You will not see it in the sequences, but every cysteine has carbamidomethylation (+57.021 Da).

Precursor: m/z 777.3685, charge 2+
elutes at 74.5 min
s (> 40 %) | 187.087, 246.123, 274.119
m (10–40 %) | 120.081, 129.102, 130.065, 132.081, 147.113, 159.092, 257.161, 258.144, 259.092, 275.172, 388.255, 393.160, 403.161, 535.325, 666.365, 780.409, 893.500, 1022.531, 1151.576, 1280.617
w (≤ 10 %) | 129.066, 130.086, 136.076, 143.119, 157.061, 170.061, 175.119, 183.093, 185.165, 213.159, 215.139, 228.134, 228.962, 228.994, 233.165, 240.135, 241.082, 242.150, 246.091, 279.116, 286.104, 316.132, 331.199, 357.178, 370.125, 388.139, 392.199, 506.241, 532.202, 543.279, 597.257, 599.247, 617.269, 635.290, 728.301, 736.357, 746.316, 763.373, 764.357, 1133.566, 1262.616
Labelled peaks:
mz,ion
147.113,y1
275.172,y2
388.255,y3
535.325,y4
666.365,y5
780.409,y6
893.500,y7
1022.531,y8
1151.576,y9
1280.617,y10
274.119,b2
403.161,b3
532.202,b4
129.102,y1-H2O
130.086,y1-NH3
257.161,y2-H2O
258.144,y2-NH3
763.373,y6-NH3
1133.566,y9-H2O
1262.616,y10-H2O
246.123,a2
228.134,internal-IN
241.082,internal-EE-H2O
242.150,internal-LQ
246.091,internal-NM
259.092,internal-EE
279.116,internal-MF
316.132,internal-WE
357.178,internal-EIN
392.199,internal-MFL
393.160,internal-NMF
506.241,internal-INMF
120.081,imm. F
159.092,imm. W
ID: SWEEEINMFLQK
Confidence in the match: 99%
PTMs: none
Chemical formula: C70H104N16O22S
Theoretical neutral mass: 1552.7232 Da
Share of listed intensity explained: 71%
Cleavages seen: 10 of 11
Measured neutral mass: 1552.722 Da

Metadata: Conditions of this sample: organism: Metallosphaera javensis; material: whole cells; treatment: none (host monoculture). Protease used: trypsin. Fragment spectra were generated by HCD and measured on Orbitrap Exploris 480.